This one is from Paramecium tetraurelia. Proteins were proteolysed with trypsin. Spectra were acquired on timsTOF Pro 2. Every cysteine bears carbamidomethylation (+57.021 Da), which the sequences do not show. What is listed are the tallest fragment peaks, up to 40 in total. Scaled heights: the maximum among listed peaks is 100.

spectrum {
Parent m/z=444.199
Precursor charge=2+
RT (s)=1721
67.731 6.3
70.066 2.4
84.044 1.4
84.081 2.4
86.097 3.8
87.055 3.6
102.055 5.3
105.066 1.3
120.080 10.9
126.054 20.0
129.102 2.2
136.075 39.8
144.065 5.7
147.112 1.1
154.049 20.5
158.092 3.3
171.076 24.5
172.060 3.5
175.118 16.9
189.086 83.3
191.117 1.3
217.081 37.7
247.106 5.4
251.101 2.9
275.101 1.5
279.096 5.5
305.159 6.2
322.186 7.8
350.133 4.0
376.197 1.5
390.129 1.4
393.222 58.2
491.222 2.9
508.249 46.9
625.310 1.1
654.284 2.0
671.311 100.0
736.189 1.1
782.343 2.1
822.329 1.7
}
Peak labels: y1 +R 175.118, y2 +F 322.186, y3 +A 393.222, y4 +D 508.249, y5 +Y 671.311, b2 +SE 217.081, y1-17 158.092, y2-17 305.159, y3-17 376.197, y4-17 491.222, y5-17 654.284, y6-18 782.343, a2 189.086, YD-28 internal 251.101, YD internal 279.096, YDA internal 350.133, imm(E-18) 84.044, imm(E) 102.055, imm(F) 120.080, imm(Y) 136.075
Best hit: SEYDAFR, 99%
Chemical formula: C39H54N10O14
Calculated mass: 886.3821 Da
Matched intensity: 80%
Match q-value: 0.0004
Source protein: PiggyBac transposable element-derived protein domain-containing protein (GSPATT00016627001, A0DFJ7)
Residues: 220-226
Species: Paramecium tetraurelia
Neutral mass: 886.383 Da